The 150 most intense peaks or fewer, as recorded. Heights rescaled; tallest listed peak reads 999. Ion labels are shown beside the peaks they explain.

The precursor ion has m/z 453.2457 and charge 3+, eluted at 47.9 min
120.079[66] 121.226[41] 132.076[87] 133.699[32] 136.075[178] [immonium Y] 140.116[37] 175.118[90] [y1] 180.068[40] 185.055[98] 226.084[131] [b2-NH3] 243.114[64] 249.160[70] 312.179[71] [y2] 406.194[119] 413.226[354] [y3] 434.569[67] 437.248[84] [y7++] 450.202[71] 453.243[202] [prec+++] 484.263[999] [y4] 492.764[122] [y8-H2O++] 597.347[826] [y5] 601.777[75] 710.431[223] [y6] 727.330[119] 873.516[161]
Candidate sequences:
1. NQLEYLLATHR | almost certain, 99%
Modifications: none; Calculated mass: 1356.7150 Da; Error: +0.2 ppm; Explained intensity: 74%; Neutral mass: 1356.715 Da

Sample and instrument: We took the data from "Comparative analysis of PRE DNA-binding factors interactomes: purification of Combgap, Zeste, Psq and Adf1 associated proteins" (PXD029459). This sample is of Drosophila melanogaster origin. The sample: strain: S2 cells; material: nuclear extract; extract: immunoprecipitation eluate. Digestion enzyme: trypsin. The instrument used was Orbitrap Fusion Lumos.